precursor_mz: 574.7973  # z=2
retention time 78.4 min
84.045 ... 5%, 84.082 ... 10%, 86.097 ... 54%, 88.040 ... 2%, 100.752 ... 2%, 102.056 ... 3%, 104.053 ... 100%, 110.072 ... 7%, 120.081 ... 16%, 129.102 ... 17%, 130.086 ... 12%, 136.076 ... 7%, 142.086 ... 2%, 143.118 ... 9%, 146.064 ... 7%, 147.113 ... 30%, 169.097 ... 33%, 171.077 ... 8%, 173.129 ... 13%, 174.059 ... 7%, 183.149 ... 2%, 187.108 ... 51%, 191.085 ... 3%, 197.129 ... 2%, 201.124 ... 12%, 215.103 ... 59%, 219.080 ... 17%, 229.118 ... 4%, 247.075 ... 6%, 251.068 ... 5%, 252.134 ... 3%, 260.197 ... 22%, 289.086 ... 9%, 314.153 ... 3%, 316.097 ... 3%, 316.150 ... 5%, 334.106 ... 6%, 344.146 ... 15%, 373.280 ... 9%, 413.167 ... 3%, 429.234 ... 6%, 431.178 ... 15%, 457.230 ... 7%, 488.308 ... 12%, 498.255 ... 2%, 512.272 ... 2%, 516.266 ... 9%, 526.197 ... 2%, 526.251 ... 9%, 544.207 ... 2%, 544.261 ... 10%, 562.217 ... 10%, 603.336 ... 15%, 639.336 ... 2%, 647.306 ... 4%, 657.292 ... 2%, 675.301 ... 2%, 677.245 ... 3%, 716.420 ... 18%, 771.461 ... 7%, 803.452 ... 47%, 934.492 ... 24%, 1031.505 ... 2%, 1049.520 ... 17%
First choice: VDMSLDDIIK
ID confidence: 99%
Also possible: none
Molecular formula: C49H85N11O18S | Mass error: +0.5 ppm | Bond coverage: 9 of 9 | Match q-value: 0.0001 | Measured neutral mass: 1147.580 Da
Matched peaks:
84.045 ... 5% none, 84.082 ... 10% immonium K-NH3, 86.097 ... 54% immonium L/I, 88.040 ... 2% immonium D, 100.752 ... 2% none, 102.056 ... 3% none, 104.053 ... 100% immonium M, 110.072 ... 7% none, 120.081 ... 16% none, 129.102 ... 17% y1-H2O, 130.086 ... 12% y1-NH3, 136.076 ... 7% none, 142.086 ... 2% none, 143.118 ... 9% none, 146.064 ... 7% none, 147.113 ... 30% y1, 169.097 ... 33% none, 171.077 ... 8% none, 173.129 ... 13% internal SL-CO, 174.059 ... 7% none, 183.149 ... 2% none, 187.108 ... 51% a2, 191.085 ... 3% internal MS-CO, 197.129 ... 2% none, 201.124 ... 12% internal SL, 215.103 ... 59% b2, 219.080 ... 17% internal MS, 229.118 ... 4% internal LD, 247.075 ... 6% internal DM, 251.068 ... 5% none, 252.134 ... 3% none, 260.197 ... 22% y2, 289.086 ... 9% none, 314.153 ... 3% none, 316.097 ... 3% internal DMS-H2O, 316.150 ... 5% internal SLD, 334.106 ... 6% internal DMS, 344.146 ... 15% internal LDD, 373.280 ... 9% y3, 413.167 ... 3% none, 429.234 ... 6% none, 431.178 ... 15% internal SLDD, 457.230 ... 7% internal LDDI, 488.308 ... 12% y4, 498.255 ... 2% none, 512.272 ... 2% none, 516.266 ... 9% none, 526.197 ... 2% none, 526.251 ... 9% none, 544.207 ... 2% none, 544.261 ... 10% none, 562.217 ... 10% none, 603.336 ... 15% y5, 639.336 ... 2% none, 647.306 ... 4% none, 657.292 ... 2% none, 675.301 ... 2% none, 677.245 ... 3% none, 716.420 ... 18% y6, 771.461 ... 7% none, 803.452 ... 47% y7, 934.492 ... 24% y8, 1031.505 ... 2% y9-H2O, 1049.520 ... 17% y9

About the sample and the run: The protease here was trypsin. Instrument for these spectra: Q Exactive.